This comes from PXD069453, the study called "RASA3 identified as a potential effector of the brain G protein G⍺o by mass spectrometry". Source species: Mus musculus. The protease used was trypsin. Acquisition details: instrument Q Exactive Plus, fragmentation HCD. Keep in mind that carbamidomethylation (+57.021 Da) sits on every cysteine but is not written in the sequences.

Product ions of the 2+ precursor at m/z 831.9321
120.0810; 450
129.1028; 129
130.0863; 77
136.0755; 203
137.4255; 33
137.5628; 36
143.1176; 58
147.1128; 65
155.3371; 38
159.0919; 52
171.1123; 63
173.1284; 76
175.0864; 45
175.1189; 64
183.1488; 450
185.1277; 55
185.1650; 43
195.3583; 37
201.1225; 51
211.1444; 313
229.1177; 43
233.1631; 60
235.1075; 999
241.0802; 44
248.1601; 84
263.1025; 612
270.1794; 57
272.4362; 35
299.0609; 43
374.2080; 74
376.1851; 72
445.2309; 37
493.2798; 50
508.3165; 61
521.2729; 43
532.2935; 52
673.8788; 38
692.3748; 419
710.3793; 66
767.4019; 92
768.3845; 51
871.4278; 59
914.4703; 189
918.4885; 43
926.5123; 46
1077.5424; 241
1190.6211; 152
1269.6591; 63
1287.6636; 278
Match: DFLPLYFGW[+15.9949]FLTK [90%]
Modifications: oxidation on W9
Precursor mass error: +0.2 ppm
Matched intensity: 81%
Bond coverage: 10 of 12
Source protein: 2',3'-cyclic-nucleotide 3'-phosphodiesterase (Cnp, P16330)
Organism: Mus musculus
What each peak is:
235.1075 → a2
263.1025 → b2
120.0810 → imm. F
183.1488 → int LP-CO
692.3748 → y5-H2O
211.1444 → int LP
1287.6636 → y10
1077.5424 → y8
136.0755 → imm. Y
914.4703 → y7
1190.6211 → y9
129.1028 → y1-H2O
767.4019 → y6
248.1601 → y2
130.0863 → y1-NH3
374.2080 → int PLY
376.1851 → b3
710.3793 → y5
147.1128 → y1
1269.6591 → y10-H2O
508.3165 → y4
159.0919 → imm. W
521.2729 → int PLYF